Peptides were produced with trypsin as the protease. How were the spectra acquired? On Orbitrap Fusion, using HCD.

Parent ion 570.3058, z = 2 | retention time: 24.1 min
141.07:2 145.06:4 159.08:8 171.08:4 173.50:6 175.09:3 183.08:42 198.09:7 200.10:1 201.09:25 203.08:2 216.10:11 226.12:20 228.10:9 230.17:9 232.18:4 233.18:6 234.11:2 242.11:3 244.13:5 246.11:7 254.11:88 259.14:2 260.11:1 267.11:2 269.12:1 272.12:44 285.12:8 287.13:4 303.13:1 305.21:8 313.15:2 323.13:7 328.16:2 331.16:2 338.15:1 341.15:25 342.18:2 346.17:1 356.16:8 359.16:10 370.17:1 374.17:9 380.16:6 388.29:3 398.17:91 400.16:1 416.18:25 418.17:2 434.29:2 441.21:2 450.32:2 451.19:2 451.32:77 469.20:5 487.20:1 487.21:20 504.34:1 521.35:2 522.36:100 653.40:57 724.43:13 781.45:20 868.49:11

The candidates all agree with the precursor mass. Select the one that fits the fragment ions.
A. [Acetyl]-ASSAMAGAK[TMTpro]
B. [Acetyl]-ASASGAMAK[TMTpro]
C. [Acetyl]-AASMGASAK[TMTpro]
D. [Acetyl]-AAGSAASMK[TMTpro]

[Acetyl]-ASASGAMAK[TMTpro], labeled B. Matching b and y ions: 5 for A, 11 for B, 4 for C and 2 for D.

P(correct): 99%
Ions assigned: internal-SA-H2O at 141.07 | internal-SG at 145.06 | internal-SA at 159.08 | internal-AM-CO at 175.09 | b2-H2O at 183.08 | internal-ASG-H2O at 198.09 | b2 at 201.09 | internal-AM at 203.08 | internal-ASG at 216.10 | internal-SAS-H2O at 228.10 | a3 at 244.13 | internal-SAS at 246.11 | b3-H2O at 254.11 | internal-GAM at 260.11 | b3 at 272.12 | internal-ASGA at 287.13 | internal-SASG at 303.13 | cleaved tag at 305.21 | a4 at 331.16 | b4-H2O at 341.15 | b4 at 359.16 | b5-H2O at 398.17 | b5 at 416.18 | y1-NH3 at 434.29 | y1 at 451.32 | b6-H2O at 469.20 | b6 at 487.21 | y2-H2O at 504.34 | y2 at 522.36 | y3 at 653.40 | y4 at 724.43 | y5 at 781.45 | y6 at 868.49